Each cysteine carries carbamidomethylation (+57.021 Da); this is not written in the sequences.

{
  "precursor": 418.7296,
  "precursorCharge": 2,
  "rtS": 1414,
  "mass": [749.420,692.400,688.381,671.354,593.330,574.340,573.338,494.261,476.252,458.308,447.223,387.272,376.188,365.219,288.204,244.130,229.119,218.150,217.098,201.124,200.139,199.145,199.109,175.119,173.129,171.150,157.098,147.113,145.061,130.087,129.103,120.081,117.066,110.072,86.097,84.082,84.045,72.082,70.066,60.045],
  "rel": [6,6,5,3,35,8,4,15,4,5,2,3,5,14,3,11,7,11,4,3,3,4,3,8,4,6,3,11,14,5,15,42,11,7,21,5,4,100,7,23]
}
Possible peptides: {"SGVVEFAK": 0.99}
Modified residues: none | Theoretical neutral mass: 835.4440 Da | Share of listed intensity explained: 81% | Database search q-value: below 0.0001 | Protein's organism: Photorhabdus laumondii | Residues whose order the peaks leave open: none
Labelled peaks: 147.113 = y1; 218.150 = y2; 365.219 = y3; 494.261 = y4; 593.330 = y5; 692.400 = y6; 749.420 = y7; 145.061 = b2; 244.130 = b3; 129.103 = y1-H2O; 130.087 = y1-NH3; 200.139 = y2-H2O; 201.124 = y2-NH3; 476.252 = y4-H2O; 60.045 = a1; 117.066 = a2; 157.098 = int(GV); 171.150 = int(VV-CO); 199.145 = int(VV); 229.119 = int(VE); 376.188 = int(VEF); 447.223 = int(VEFA); 72.082 = immonium V; 84.045 = immonium E-H2O; 84.082 = immonium K-NH3; 120.081 = immonium F

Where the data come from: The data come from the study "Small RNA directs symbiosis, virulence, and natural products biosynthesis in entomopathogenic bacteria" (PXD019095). Source organism: Photorhabdus laumondii. Cell pellets lysed in deoxycholate buffer, reduced with TCEP, alkylated with chloroacetamide, trypsin digested, desalted on C18 spin columns; nanoLC C18 30 min gradient on Q Exactive Plus, label-free quantification. The digest was prepared with trypsin.